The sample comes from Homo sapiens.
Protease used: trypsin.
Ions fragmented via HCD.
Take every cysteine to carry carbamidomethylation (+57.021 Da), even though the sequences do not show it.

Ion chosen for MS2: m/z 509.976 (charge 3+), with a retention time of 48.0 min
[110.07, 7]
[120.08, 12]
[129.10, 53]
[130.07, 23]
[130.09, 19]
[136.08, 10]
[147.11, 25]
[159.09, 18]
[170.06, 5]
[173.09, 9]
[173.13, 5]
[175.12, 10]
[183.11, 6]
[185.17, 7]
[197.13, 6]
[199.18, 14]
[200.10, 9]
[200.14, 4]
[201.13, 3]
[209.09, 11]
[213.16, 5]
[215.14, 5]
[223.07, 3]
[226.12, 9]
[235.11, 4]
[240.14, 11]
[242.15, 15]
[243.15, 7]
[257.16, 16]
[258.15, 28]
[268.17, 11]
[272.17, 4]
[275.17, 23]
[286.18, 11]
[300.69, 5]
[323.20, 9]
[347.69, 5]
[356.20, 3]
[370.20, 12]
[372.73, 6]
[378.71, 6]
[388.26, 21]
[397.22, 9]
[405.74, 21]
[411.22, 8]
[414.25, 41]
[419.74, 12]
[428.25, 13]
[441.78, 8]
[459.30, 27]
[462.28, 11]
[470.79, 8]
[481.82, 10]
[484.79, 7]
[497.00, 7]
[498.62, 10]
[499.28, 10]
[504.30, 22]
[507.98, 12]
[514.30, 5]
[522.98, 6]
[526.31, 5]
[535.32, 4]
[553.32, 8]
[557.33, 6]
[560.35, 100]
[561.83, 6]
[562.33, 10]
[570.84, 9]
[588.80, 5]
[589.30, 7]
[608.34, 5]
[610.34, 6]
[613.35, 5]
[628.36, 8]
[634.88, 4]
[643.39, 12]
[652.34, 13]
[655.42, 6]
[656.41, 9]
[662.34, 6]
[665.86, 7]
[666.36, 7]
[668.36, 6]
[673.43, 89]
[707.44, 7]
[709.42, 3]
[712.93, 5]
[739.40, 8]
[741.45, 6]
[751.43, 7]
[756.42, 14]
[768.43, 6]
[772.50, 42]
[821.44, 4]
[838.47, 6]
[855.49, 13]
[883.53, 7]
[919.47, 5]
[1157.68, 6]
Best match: NKKWAQVLTALQK (high, 99%)
Modified residues: none
Formula: C70H118N20O18
Monoisotopic mass: 1526.8933 Da
Explained intensity: 64%
Bond coverage: 12 of 12
Species: Homo sapiens
Observed mass: 1526.906 Da
Order taken from the database: none
Annotation:
147.11 → y1
275.17 → y2
388.26 → y3
459.30 → y4
560.35 → y5
673.43 → y6
772.50 → y7
1157.68 → y10
643.39 → y11^2
707.44 → y12^2
243.15 → b2
557.33 → b4
628.36 → b5
756.42 → b6
378.71 → b6^2
855.49 → b7
428.25 → b7^2
484.79 → b8^2
535.32 → b9^2
570.84 → b10^2
129.10 → y1-H2O
130.09 → y1-NH3
257.16 → y2-H2O
258.15 → y2-NH3
655.42 → y6-H2O
656.41 → y6-NH3
883.53 → y8-NH3
441.78 → y8-H2O^2
634.88 → y11-NH3^2
226.12 → b2-NH3
739.40 → b6-NH3
370.20 → b6-NH3^2
838.47 → b7-NH3
419.74 → b7-NH3^2
526.31 → b9-H2O^2
561.83 → b10-H2O^2
562.33 → b10-NH3^2
504.30 → precursor-NH3^3
173.09 → internal-TA
185.17 → internal-VL-CO
197.13 → internal-LT-H2O
200.10 → internal-AQ
213.16 → internal-VL
215.14 → internal-LT
242.15 → internal-LQ
268.17 → internal-LTA-H2O
286.18 → internal-LTA
159.09 → imm W